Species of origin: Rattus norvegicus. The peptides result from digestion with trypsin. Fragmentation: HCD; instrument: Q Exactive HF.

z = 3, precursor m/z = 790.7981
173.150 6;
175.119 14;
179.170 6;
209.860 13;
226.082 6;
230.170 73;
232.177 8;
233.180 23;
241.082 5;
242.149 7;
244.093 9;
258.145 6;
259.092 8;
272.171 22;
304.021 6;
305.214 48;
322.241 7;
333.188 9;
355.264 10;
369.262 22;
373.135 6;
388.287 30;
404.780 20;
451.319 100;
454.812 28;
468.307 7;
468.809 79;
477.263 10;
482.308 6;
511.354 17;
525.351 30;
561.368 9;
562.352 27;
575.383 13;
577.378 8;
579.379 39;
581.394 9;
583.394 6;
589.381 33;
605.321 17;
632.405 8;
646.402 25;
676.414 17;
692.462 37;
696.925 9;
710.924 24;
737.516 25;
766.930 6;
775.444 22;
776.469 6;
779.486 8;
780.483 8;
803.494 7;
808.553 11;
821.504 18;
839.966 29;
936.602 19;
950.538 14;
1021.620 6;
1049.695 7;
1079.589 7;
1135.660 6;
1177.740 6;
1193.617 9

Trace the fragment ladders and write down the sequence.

Precursor m/z 790.7981, charge 3+, neutral mass 2369.372 Da.

y ions: C-terminus first, starting mass water plus a proton (19.018):
y1 451.319: +432.301 = K(+304.21)
y2 579.379: +128.060 = Q
y3 692.462: +113.083 = L/I
y4 821.504: +129.042 = E
y6 1079.589: +258.085 = perhaps E + E
From the final y ion to the full peptide (MH+): 1290.79 = residues not identified by this step

With a proton (1.007) as the starting point, the b ladder from the N-terminus reads:
b1 737.516: +736.509 = K(+304.21) with the terminal +304.21
b2 808.553: +71.037 = A
b4 1049.695: +241.142 = maybe L/I + Q; order not shown

The complement of y 1079.589 lies 242.10 from b 1049.695: maybe N + Q; order not shown

Result: [TMTpro]-K[TMTpro]A(241.142 Da)(242.10 Da)(258.085 Da)ELQK[TMTpro], incomplete where a mass is shown. L = Leu or Ile.

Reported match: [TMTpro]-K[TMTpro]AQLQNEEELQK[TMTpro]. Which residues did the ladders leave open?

241.142 = QL (calculated 241.143)
242.10 = QN (calculated 242.102)
258.085 = EE (calculated 258.085)
The whole peptide comes to 2369.374 Da, against 2369.372 measured.

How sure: near certain
Identified fragments: 226.082: int NE-H2O | 241.082: int EE-H2O | 242.149: int QL | 244.093: int NE | 259.092: int EE | 305.214: tag ion | 369.262: b1++ | 373.135: int NEE | 404.780: b2++ | 451.319: y1 | 468.809: b3++ | 525.351: b4++ | 561.368: y2-H2O | 562.352: y2-NH3 | 579.379: y2 | 589.381: b5++ | 646.402: b6++ | 692.462: y3 | 710.924: b7++ | 737.516: b1 | 766.930: b8-NH3++ | 775.444: b8++ | 803.494: y4-H2O | 808.553: b2 | 821.504: y4 | 839.966: b9++ | 1049.695: b4 | 1079.589: y6